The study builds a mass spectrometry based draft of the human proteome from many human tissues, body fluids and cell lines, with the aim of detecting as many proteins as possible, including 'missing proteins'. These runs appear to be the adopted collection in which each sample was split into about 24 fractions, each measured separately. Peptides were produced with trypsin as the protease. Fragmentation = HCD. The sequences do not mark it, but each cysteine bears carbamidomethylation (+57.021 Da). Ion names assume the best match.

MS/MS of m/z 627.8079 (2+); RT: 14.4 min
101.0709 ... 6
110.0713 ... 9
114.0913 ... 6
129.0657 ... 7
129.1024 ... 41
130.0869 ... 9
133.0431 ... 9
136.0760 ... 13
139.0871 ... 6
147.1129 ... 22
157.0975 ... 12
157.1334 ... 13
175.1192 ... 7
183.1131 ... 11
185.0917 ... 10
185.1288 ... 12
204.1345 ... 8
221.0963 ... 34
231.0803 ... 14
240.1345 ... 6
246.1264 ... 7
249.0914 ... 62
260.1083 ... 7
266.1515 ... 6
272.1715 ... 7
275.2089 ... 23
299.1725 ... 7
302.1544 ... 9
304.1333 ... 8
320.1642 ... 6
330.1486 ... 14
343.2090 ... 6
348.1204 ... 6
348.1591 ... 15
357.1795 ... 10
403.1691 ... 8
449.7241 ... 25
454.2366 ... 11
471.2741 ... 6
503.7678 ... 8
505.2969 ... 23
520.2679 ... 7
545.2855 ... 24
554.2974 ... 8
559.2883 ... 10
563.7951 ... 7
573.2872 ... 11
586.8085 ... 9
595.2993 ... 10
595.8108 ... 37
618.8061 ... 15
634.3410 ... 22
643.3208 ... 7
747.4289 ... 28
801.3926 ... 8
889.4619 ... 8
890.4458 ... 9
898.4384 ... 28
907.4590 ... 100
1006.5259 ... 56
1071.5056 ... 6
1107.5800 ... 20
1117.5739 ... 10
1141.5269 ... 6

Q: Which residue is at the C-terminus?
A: That is lysine (K).

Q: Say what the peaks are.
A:
147.1129  y1
275.2089  y2
505.2969  y4
634.3410  y5
747.4289  y6
907.4590  y7
454.2366  y7^2
1006.5259  y8
503.7678  y8^2
1107.5800  y9
554.2974  y9^2
249.0914  b2
348.1591  b3
129.1024  y1-H2O
130.0869  y1-NH3
889.4619  y7-H2O
890.4458  y7-NH3
545.2855  y9-H2O^2
185.0917  b2-CH4SO
231.0803  b2-H2O
330.1486  b3-H2O
221.0963  a2
320.1642  a3
595.8108  prec-CH4SO^2
618.8061  prec-H2O^2
260.1083  internal-VC
403.1691  internal-CLE
133.0431  immonium C(cam)

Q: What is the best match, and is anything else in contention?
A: M[Oxidation]TVCLETEKK [very strong]

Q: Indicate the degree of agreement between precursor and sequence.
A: Compared with the calculated m/z (627.8071), the error amounts to +1.3 ppm.